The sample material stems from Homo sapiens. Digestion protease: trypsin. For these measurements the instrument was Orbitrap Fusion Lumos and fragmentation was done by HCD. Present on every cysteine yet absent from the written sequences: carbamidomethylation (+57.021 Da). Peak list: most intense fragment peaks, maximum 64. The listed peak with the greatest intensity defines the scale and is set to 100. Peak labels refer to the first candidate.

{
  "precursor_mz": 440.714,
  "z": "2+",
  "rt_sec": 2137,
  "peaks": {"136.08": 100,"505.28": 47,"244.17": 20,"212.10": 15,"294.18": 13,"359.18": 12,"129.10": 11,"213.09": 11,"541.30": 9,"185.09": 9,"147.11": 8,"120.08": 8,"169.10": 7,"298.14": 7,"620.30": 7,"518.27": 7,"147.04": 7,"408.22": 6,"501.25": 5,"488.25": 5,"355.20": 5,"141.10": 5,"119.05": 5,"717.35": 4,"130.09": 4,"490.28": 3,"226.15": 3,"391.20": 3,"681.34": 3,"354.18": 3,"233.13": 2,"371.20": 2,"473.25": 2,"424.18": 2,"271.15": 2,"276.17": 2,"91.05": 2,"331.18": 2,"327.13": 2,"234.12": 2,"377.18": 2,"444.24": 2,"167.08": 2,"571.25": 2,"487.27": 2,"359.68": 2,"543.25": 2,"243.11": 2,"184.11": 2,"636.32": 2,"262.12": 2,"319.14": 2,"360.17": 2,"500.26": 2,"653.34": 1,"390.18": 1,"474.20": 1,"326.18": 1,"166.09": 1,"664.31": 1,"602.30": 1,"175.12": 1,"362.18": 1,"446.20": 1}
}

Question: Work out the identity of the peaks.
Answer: 147.11 (y1 +K), 294.18 (y2 +F), 408.22 (y3 +N), 505.28 (y4 +P), 620.30 (y5 +D), 717.35 (y6 +P), 129.10 (y1-H2O), 130.09 (y1-NH3), 276.17 (y2-H2O), 391.20 (y3-NH3), 487.27 (y4-H2O), 488.25 (y4-NH3), 602.30 (y5-H2O), 243.11 (b2-H2O), 233.13 (a2), 184.11 (int PN-CO), 185.09 (int PD-CO), 212.10 (int PN), 213.09 (int PD), 234.12 (int NF-CO), 262.12 (int NF), 327.13 (int DPN), 424.18 (int PDPN), 474.20 (int DPNF), 571.25 (int PDPNF), 120.08 (imm. F), 136.08 (imm. Y)

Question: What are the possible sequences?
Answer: YPDPNFK - 99%

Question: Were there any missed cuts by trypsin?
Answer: The peptide contains none.